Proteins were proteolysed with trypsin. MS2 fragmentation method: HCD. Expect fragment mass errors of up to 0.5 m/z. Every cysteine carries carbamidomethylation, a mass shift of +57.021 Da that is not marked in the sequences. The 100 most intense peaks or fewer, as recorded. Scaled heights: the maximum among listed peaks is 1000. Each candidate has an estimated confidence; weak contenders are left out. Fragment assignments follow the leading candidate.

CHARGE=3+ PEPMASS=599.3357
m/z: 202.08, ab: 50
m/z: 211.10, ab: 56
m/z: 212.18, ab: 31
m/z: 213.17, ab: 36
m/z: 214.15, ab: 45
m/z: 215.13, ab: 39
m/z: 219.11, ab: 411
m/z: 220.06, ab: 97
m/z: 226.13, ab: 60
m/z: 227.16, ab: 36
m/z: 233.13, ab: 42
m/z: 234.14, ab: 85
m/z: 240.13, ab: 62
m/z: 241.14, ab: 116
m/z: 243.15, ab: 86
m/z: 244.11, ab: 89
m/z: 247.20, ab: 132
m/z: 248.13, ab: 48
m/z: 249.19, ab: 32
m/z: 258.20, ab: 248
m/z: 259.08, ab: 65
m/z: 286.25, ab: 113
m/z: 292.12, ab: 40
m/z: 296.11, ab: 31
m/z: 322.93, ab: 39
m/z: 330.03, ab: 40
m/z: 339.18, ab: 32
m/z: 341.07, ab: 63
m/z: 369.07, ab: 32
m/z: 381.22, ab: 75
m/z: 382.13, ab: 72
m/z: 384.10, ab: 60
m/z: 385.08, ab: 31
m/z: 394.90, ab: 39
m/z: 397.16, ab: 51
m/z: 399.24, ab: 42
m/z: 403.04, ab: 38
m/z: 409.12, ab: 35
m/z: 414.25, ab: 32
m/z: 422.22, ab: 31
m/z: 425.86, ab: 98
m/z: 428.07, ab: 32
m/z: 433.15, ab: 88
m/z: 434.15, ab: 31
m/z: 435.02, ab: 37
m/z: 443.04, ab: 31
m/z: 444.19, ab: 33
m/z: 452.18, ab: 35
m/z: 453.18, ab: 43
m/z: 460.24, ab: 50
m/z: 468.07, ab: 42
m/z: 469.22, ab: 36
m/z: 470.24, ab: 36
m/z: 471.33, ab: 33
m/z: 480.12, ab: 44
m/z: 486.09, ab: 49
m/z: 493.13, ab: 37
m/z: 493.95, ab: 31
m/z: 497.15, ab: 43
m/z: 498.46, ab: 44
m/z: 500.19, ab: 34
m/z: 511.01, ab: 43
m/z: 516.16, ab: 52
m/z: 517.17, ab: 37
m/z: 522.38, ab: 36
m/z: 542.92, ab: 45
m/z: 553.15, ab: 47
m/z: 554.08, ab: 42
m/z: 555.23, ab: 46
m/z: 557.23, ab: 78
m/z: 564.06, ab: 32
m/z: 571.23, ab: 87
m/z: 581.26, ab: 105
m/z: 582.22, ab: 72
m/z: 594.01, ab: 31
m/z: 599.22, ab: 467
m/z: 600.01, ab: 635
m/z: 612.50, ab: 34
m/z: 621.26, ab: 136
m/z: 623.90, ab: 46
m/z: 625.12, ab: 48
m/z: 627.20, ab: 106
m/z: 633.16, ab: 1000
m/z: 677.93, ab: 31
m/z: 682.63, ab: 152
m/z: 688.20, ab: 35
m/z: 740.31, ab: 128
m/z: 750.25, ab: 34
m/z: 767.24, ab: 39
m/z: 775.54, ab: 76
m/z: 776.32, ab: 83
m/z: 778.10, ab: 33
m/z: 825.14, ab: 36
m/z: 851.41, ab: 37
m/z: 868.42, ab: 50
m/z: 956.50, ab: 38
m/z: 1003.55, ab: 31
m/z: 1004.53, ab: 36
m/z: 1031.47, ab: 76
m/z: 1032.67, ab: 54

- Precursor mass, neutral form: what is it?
  1794.985 Da, where the mass equals 3 times (m/z − 1.00728).

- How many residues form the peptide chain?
  15 amino acid residues.

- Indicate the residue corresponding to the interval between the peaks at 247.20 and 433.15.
  The spacing of 185.95 matches tryptophan (W), whose residue mass is 186.08.

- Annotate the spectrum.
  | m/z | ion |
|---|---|
| 234.14 | y2 +SK |
| 1004.53 | y9 |
| 633.16 | y11++ +PY |
| 682.63 | y12++ +V |
| 247.20 | b2 +FV |
| 433.15 | b3 +W |
| 219.11 | a2 |
| 434.15 | b3 M+1 |

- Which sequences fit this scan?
  FVWVPYVRPGFTLSK [near certain, 98%]

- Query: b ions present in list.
  b2 and b3.

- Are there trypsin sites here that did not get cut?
  Missed sites: 0.

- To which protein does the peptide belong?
  Uncharacterized oxidoreductase YuxG (yuxG, P40747), residues 158 to 172.